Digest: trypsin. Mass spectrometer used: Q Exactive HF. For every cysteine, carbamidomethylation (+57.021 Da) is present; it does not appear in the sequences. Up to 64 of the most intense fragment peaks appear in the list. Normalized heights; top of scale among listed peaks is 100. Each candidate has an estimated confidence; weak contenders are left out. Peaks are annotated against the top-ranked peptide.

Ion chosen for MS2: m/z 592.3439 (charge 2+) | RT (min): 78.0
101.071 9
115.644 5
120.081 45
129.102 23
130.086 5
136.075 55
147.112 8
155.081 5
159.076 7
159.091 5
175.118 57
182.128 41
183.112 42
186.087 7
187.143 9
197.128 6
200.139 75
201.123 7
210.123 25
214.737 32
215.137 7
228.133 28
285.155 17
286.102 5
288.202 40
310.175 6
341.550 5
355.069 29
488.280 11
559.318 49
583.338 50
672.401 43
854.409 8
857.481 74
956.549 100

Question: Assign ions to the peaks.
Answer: y9 = 956.549; a2 = 200.139; y8 = 857.481; y1 = 175.118; precursor-H2O²⁺ = 583.338; y5 = 559.318; y6 = 672.401; y2 = 288.202; b2 = 228.133; b2-H2O = 210.123; internal-VGQ = 285.155; y4 = 488.280; a1 = 101.071; internal-GQ = 186.087; b3-NH3 = 310.175

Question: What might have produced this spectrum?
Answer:
- QVVGQLAAEIR, firm

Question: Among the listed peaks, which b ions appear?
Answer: b2.